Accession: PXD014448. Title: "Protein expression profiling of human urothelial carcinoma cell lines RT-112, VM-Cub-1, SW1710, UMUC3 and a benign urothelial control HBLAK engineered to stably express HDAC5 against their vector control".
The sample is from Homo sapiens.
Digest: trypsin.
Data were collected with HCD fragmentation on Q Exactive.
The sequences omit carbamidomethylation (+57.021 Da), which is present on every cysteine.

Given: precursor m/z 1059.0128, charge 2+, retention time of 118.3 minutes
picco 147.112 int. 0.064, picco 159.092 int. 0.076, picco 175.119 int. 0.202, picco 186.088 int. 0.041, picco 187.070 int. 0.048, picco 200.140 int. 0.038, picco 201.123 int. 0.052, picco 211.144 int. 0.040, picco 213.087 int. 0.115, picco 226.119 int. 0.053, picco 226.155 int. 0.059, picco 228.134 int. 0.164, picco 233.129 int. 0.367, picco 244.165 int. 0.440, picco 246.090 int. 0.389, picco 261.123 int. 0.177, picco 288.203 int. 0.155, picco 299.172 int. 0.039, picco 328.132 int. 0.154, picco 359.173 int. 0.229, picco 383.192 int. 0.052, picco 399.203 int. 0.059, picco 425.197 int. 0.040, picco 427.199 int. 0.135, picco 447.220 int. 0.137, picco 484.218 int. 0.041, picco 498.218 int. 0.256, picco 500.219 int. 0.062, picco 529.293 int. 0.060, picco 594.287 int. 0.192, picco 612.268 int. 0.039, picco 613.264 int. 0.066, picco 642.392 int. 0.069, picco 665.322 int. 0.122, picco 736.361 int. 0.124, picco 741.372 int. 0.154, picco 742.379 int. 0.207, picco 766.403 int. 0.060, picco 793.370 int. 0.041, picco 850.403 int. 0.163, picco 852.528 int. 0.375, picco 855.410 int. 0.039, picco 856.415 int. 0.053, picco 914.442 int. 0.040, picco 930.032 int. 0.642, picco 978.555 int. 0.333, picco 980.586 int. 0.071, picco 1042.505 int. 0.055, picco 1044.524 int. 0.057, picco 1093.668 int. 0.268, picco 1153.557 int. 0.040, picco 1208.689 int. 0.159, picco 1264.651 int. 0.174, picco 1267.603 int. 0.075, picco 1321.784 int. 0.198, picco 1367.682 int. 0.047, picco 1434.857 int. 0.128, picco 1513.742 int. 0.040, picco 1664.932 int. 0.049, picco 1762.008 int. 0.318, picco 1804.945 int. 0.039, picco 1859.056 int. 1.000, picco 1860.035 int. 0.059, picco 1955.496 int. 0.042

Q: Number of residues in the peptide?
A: 20 residues.

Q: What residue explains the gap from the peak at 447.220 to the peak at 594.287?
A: That is a gap of 147.067, so it matches phenylalanine (F) (residue mass 147.068).

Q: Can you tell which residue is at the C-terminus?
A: Lysine, symbol K.

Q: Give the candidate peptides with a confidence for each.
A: {"MNLASSFVNGFVNAAFGQDK": 0.99}

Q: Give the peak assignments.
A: 147.112 y(1)+ | 246.090 b(2)+ | 359.173 b(3)+ | 447.220 y(4)+ | 500.219 b(5)-NH3+ | 594.287 y(5)+ | 665.322 y(6)+ | 736.361 y(7)+ | 850.403 b(8)+ | 1153.557 y(11)+ | 1267.603 b(12)+ | 1513.742 y(14)+

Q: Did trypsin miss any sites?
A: No missed cleavages.

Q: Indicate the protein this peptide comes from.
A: 26S proteasome non-ATPase regulatory subunit 2 (PSMD2, Q13200), residues 370 to 389.

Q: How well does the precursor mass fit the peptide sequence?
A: Theory gives m/z 1059.0097; the error is then +3.0 ppm.

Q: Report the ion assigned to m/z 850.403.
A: Ion: b(8)+. m/z: 850.403. Corresponds to the first 8 residues (MNLASSFV), charge 1+.